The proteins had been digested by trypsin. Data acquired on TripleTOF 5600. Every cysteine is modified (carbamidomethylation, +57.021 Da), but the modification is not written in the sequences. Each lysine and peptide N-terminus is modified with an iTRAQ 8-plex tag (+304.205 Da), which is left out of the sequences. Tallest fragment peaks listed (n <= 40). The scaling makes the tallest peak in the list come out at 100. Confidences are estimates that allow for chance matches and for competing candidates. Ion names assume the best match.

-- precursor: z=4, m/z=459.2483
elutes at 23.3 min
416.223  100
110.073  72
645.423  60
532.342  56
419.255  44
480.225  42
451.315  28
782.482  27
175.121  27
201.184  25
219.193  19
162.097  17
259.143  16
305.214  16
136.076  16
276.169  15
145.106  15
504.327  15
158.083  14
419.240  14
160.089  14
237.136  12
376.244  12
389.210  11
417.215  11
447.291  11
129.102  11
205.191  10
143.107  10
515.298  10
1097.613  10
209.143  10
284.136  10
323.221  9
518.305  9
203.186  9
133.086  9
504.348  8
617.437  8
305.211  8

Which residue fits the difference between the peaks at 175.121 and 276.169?
The gap equals 101.048 and corresponds to threonine (T), which has a residue mass of 101.048.

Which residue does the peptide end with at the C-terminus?
R, that is, arginine.

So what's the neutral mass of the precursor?
1832.964 Da, i.e. (m/z − 1.00728) × 4.

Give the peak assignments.
175.121 = y1 +R, 276.169 = y2 +T, 480.225 = y4 +GM[Oxidation], 419.255 = b1 +N, 532.342 = b2 +L, 645.423 = b3 +L, 782.482 = b4 +H, 1097.613 = b7 +VTD, 259.143 = y2-NH3, 416.223 = y4-CH4SO, 515.298 = y5-CH4SO, 504.348 = a2, 617.437 = a3, 237.136 = int HV, 110.073 = imm H, 305.214 = whole tag

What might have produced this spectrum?
NLLHVTDTGVGM[Oxidation]TR (secure, 99%)

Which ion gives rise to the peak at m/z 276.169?
The signal at m/z 276.169 corresponds to y2, namely the last 2 residues (TR), charge 1+.

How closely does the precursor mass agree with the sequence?
m/z calculated: 459.2503. Resulting error: -4.4 ppm.

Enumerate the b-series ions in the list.
b1, b2, b3, b4 and b7.

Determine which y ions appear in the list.
y1, y2 and y4.